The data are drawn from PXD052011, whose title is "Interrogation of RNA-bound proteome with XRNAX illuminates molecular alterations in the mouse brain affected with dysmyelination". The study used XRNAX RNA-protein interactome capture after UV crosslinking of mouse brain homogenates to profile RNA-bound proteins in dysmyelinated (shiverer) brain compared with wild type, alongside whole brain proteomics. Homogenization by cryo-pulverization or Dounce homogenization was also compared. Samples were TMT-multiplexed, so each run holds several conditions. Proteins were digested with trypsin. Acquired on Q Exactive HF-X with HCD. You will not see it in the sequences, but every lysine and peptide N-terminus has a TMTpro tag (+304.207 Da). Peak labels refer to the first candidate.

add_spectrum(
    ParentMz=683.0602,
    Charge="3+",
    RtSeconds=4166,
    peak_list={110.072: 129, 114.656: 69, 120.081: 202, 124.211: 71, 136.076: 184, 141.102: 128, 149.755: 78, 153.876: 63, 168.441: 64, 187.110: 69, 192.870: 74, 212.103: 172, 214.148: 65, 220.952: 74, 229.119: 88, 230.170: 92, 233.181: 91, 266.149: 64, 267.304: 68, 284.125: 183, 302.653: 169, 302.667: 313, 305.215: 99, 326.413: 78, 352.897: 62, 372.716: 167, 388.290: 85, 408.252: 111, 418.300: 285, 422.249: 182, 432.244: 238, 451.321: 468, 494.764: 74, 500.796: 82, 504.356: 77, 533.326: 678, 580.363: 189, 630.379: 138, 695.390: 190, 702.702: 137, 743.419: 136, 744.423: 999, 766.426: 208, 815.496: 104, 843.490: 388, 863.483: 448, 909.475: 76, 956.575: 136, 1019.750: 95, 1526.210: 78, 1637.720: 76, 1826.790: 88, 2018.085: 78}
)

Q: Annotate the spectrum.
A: y(1) = 451.321, y(2) = 580.363, y(3) = 695.390, y(4) = 766.426, y(5) = 863.483, y(5)(2+) = 432.244, b(1) = 418.300, b(2) = 533.326, b(3) = 630.379, b(4) = 744.423, b(5) = 843.490, b(6) = 956.575, a(5) = 815.496, internal PN = 212.103, internal LD = 229.119, internal DPA = 284.125, tag ion = 305.215

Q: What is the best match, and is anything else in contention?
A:
#1 IDPNVLLDPADEK, probability 0.99